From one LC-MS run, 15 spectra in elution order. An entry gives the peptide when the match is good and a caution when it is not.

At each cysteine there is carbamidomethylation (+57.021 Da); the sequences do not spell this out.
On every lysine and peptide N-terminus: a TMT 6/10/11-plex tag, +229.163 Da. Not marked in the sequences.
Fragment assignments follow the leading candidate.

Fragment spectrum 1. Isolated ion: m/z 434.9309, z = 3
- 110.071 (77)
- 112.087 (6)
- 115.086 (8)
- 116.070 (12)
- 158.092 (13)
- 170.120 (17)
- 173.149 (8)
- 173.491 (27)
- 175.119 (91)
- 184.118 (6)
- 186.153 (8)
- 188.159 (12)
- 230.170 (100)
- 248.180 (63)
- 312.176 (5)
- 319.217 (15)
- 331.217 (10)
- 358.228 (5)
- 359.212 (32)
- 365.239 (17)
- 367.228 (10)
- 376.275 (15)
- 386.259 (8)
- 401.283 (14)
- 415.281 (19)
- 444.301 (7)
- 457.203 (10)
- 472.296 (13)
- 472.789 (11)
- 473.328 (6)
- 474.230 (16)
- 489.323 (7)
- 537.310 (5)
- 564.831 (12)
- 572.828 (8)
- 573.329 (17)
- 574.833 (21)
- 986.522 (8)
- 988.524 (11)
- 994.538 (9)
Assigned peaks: imm R-NH3 112.09 | y1-NH3 158.09 | y1 175.12 | intact tag 230.17 | a1 331.22 | b1 359.21 | b3 2+ 415.28 | a2 444.30 | y4-NH3 457.20 | b2 472.30 | y6 2+ 472.79 | y4 474.23 | b6 2+ 564.83
Proposed sequence: EIKPSDR (confidence 0.45); or something else (confidence 0.55)

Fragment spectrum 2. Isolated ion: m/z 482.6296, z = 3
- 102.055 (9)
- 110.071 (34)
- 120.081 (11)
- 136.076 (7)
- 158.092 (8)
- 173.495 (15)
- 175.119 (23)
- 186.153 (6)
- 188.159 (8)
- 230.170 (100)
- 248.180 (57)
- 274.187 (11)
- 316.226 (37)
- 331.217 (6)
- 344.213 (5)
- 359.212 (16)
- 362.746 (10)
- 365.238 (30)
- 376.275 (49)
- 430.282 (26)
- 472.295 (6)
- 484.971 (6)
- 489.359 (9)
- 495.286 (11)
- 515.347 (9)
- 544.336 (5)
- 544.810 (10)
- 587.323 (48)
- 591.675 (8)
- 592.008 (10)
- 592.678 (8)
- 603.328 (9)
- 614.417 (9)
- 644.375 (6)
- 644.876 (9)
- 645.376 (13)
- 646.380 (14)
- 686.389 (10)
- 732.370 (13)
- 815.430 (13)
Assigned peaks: imm E 102.06 | intact tag 230.17 | y3 2+ 316.23 | a1 331.22 | b1 359.21 | y1 376.28 | y5 2+ 430.28 | b2 472.30 | y2-NH3 515.35 | y7 2+ 544.34 | b3 587.32 | y3-NH3 614.42 | b4 686.39 | b5 815.43
Proposed sequence: EIDVEVRK (confidence 0.90)

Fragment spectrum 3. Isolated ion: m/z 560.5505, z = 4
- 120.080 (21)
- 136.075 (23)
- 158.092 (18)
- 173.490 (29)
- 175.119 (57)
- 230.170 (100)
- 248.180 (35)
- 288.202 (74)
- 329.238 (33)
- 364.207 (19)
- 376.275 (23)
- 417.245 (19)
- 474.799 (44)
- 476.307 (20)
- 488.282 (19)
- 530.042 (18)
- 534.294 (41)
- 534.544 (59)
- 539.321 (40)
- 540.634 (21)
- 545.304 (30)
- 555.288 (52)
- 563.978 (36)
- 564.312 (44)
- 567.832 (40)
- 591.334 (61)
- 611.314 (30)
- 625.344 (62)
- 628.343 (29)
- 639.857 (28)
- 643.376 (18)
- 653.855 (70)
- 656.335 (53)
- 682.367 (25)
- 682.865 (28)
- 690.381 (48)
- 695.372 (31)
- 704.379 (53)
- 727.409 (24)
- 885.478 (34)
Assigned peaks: imm F 120.08 | imm Y 136.08 | y1-NH3 158.09 | y1 175.12 | intact tag 230.17 | b1 329.24 | y6 690.38
Proposed sequence: VAEEGILPNSFYETTIAR (confidence 0.50); or something else (confidence 0.50)

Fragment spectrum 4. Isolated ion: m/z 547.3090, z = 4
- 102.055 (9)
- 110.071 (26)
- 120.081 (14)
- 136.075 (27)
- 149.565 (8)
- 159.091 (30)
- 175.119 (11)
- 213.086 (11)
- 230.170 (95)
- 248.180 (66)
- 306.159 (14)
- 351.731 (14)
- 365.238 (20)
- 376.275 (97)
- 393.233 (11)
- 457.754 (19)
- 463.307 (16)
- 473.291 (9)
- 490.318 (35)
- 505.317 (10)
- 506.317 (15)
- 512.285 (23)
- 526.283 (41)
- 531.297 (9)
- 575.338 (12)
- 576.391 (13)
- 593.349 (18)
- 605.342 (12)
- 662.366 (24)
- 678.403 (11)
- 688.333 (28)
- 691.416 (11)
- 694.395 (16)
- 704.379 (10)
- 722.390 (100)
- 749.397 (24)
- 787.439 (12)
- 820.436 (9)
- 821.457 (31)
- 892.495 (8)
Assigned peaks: imm E 102.06 | imm Y 136.08 | intact tag 230.17 | y1 376.28 | b2 506.32 | b3-H2O 575.34 | b3 593.35 | a4 694.40 | b4-H2O 704.38 | b4 722.39
Proposed sequence: LYSESTLTTMVQVAGK (confidence 0.60); or something else (confidence 0.40)

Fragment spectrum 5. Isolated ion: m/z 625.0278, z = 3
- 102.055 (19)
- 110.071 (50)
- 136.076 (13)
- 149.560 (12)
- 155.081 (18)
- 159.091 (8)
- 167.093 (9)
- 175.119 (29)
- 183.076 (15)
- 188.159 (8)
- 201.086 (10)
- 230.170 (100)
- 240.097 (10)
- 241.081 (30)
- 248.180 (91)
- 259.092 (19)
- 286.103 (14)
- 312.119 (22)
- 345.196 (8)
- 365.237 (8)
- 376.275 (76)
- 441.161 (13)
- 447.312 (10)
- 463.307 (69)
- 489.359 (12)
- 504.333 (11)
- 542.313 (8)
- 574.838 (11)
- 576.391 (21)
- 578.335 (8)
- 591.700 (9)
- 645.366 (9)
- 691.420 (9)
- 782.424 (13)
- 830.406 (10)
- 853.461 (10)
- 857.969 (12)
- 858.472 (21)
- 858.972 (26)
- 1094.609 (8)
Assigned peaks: imm E 102.06 | imm Y 136.08 | intact tag 230.17 | y1 376.28 | y2 489.36 | y7-H2O 2+ 691.42
Proposed sequence: EDFNKEYLK (confidence 0.40); or something else (confidence 0.60)

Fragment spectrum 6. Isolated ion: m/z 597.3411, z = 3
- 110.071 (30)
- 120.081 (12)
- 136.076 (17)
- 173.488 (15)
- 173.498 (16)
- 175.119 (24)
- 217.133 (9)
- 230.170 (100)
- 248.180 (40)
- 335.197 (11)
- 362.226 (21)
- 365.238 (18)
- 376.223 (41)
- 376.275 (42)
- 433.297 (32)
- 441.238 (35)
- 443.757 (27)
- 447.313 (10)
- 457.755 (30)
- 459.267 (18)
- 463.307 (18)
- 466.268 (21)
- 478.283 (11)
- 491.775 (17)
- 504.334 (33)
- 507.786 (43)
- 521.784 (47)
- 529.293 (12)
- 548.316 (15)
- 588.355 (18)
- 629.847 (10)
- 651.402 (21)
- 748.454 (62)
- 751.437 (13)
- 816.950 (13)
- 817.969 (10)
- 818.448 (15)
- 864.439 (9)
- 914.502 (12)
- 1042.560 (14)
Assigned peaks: intact tag 230.17 | y1 376.28 | b6 2+ 457.76 | y2 504.33 | b7 2+ 521.78 | internal RQLM 529.29 | y4 748.45 | b6 914.50 | b7 1042.56
Proposed sequence: DAEGRRQLMQK (confidence 0.35); or something else (confidence 0.65)

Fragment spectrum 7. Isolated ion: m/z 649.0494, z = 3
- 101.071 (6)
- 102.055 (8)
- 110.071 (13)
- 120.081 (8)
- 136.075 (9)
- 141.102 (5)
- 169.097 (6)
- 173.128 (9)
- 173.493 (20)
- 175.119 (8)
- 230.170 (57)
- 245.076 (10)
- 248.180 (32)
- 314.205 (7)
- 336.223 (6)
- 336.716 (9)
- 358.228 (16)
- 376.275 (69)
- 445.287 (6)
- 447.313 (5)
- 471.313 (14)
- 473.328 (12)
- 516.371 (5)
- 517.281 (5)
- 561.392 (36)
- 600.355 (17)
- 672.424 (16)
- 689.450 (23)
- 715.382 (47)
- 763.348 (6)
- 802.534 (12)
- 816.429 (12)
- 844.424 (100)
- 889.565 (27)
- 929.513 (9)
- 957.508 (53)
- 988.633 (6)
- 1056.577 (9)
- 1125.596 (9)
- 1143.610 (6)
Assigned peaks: none
Proposed sequence: none found

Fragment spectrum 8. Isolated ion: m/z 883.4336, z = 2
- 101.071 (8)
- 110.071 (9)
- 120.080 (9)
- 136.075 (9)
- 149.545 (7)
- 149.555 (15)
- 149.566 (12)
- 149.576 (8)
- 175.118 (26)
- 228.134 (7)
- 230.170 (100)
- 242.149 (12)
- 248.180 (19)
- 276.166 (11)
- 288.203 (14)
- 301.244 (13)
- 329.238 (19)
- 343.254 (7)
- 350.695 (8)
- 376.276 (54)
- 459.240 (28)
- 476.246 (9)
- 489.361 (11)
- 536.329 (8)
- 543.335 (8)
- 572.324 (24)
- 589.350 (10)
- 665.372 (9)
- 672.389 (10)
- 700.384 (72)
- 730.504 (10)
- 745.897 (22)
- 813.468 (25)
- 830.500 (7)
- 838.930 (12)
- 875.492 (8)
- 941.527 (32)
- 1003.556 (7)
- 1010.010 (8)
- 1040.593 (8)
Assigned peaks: none
Proposed sequence: unidentified

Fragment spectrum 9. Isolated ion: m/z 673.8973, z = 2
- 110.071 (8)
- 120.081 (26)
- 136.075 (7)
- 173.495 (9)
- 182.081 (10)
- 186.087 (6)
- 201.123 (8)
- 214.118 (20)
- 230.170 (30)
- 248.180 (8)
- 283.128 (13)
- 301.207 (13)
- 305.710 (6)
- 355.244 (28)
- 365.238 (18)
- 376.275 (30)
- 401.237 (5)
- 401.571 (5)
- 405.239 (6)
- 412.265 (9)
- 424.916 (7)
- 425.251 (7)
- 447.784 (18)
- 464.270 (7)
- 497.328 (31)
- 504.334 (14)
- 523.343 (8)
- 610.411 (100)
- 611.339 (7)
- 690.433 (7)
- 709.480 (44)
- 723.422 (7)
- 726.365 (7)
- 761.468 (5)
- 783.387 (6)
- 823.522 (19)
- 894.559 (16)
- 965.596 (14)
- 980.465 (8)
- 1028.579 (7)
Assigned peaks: none
Proposed sequence: unidentified

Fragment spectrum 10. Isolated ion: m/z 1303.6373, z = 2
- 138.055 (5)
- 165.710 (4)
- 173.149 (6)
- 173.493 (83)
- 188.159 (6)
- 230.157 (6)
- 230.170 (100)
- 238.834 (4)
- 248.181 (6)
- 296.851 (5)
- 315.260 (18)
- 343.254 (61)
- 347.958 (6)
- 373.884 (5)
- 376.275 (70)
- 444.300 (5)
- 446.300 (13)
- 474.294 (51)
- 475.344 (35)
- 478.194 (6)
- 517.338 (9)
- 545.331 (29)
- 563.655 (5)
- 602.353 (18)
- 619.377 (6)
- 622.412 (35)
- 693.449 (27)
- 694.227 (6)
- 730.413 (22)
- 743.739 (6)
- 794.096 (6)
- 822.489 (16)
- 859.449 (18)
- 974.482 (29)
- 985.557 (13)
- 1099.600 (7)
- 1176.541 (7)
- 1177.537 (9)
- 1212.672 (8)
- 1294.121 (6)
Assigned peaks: none
Proposed sequence: unassigned
Several fragments fit a peptide of similar m/z: LMAGQEDSNGCINYEAFVK/2 at m/z 1302.64, with y1 376.28 | b2 474.29 | y2 475.34 | b3 545.33 | b4 602.35 | y3 622.41 | y4 693.45 | b5 730.41 | y5 822.49 | b6 859.45 | b7 974.48 | y6 985.56 | y7 1099.60

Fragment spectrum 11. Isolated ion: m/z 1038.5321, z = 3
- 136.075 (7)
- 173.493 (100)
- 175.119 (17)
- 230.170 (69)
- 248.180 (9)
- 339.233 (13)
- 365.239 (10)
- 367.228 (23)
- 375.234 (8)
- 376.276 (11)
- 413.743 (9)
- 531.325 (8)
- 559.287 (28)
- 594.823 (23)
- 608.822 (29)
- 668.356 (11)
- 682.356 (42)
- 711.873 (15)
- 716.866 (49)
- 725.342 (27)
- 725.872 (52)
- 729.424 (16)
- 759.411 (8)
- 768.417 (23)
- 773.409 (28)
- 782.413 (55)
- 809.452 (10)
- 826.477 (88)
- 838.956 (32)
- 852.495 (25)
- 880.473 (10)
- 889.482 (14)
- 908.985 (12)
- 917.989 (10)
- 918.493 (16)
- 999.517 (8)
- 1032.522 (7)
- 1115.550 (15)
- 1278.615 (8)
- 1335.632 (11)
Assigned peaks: none
Proposed sequence: unassigned

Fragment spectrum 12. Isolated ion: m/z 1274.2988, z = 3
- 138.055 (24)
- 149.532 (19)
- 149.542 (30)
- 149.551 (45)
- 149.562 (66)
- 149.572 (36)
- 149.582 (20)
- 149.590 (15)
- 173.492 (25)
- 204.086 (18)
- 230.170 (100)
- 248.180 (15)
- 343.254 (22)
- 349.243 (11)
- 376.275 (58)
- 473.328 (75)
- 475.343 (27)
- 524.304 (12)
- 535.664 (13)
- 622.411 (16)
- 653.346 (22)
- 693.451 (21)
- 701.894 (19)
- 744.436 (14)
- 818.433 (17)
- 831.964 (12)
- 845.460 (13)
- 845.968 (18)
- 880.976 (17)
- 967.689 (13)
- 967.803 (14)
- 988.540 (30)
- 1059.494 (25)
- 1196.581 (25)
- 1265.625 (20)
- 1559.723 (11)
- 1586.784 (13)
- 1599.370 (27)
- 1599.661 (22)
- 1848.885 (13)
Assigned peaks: none
Proposed sequence: none found

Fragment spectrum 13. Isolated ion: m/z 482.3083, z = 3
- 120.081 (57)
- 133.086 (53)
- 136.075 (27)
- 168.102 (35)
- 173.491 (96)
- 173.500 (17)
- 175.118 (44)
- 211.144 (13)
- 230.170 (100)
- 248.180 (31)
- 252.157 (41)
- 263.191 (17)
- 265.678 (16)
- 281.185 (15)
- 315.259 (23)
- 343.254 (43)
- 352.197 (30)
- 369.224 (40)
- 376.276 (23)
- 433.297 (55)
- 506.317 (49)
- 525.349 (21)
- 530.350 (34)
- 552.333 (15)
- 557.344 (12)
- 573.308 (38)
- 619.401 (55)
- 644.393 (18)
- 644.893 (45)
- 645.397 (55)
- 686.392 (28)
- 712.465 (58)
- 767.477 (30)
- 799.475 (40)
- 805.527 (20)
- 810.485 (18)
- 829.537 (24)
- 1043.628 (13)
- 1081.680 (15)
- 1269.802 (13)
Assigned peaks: none
Proposed sequence: none found

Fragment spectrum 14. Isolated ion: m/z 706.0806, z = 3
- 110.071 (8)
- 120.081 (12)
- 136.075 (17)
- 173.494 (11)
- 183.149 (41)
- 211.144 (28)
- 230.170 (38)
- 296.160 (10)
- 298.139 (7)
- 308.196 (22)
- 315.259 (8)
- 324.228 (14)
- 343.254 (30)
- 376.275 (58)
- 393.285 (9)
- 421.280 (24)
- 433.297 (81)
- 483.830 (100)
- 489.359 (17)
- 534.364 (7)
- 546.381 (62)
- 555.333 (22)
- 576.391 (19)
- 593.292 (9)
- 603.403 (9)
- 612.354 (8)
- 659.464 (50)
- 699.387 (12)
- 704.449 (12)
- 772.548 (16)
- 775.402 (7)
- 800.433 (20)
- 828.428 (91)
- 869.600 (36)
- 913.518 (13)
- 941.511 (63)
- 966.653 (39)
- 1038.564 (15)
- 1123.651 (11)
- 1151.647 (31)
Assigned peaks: none
Proposed sequence: unassigned

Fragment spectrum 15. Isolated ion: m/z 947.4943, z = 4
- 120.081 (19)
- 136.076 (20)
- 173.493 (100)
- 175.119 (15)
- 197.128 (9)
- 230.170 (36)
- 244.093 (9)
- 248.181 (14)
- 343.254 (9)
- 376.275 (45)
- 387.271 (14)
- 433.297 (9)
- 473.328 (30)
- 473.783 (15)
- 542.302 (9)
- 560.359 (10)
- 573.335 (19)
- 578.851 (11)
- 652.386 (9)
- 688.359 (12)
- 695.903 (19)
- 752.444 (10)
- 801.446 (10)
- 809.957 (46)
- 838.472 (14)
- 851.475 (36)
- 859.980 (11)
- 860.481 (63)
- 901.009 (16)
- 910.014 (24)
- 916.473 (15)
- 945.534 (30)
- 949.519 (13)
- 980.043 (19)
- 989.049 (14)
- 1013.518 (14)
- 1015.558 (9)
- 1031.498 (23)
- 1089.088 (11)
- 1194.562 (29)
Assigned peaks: imm Y 136.08 | y1 175.12 | intact tag 230.17 | y5 542.30 | b4-H2O 688.36 | y8 916.47 | y9-CH4SO 949.52 | y9 1013.52
Proposed sequence: YEPSTNELINEELGIAYPIIDGIPNM[+15.9949]IPQAAR (confidence 0.60); or something else (confidence 0.40)
Probably co-isolated: TEEKPIFSLDTVASAESMSIYDDIDADVLR/4 at m/z 947.99, with y3 387.27 | y5 573.34 | y7 801.45 | y9 1031.50 | y10 1194.56

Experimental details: The sample was taken from Sus scrofa domesticus. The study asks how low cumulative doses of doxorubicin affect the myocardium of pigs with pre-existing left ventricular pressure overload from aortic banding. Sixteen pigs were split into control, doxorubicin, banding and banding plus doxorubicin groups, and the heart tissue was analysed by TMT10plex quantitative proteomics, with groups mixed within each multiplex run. Conditions of this sample: strain: Large White; material: myocardial tissue. The proteins were cleaved with trypsin. The instrument was Orbitrap Fusion, and the fragmentation method was HCD.